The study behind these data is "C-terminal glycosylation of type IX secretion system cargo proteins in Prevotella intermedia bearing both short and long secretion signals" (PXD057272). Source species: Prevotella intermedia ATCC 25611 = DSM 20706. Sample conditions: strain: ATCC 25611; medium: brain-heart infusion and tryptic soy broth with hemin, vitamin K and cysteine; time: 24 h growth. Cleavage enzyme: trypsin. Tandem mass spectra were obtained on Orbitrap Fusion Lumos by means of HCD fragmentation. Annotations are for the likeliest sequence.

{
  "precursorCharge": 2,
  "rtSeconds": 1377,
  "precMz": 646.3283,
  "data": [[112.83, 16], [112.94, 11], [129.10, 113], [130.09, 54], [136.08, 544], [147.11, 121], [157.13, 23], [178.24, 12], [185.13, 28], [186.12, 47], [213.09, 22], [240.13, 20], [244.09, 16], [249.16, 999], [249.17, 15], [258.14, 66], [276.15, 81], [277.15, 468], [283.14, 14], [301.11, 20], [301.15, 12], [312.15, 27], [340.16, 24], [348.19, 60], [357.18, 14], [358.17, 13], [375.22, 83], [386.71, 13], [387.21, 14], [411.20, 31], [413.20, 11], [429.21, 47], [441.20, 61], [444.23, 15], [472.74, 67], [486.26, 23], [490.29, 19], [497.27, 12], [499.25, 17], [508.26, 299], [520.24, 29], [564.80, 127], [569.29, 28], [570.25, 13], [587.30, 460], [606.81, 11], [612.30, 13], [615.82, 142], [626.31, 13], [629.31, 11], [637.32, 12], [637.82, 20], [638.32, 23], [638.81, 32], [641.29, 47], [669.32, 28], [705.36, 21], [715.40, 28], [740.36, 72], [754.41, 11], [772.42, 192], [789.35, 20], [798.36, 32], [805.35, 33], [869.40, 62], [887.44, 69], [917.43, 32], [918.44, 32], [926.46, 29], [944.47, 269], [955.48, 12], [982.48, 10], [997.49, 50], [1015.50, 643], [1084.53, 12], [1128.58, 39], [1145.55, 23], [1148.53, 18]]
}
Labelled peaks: y1-H2O (129.10), y1-NH3 (130.09), immonium Y (136.08), y1 (147.11), int. LA-CO (157.13), int. LA (185.13), int. GK (186.12), int. PD (213.09), int. AGD (244.09), a2 (249.16), y2-H2O (258.14), y2 (276.15), b2 (277.15), int. AGDG (301.11), int. DGK (301.15), int. PDV (312.15), b3 (348.19), int. LAGD (357.18), int. GDGK (358.17), y3 (375.22), y7++ (386.71), y7++ M+1 (387.21), int. PDVE (441.20), y8++ (444.23), y9++ (472.74), y10-H2O++ (499.25), y10++ (508.26), b5 (520.24), y11++ (564.80), y5-H2O (569.29), y5 (587.30), precursor-H2O++ (637.32), precursor-NH3++ (637.82), precursor-NH3++ M+1 (638.32), b7 (705.36), y6 (715.40), y7-H2O (754.41), y7 (772.42), y8 (887.44), b9 (917.43), b9 M+1 (918.44), y9-H2O (926.46), y9 (944.47), y10-H2O (997.49), y10 (1015.50), y11 (1128.58), b11 (1145.55)
Best hit: YLAGDGKPDVEK [confident]
Modified residues: none
Molecular formula: C57H90N14O20
Precursor mass error: -2.7 ppm
Intensity explained: 87%
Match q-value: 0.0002
Precursor neutral mass: 1290.642 Da
Order not shown by the fragments: P8-D9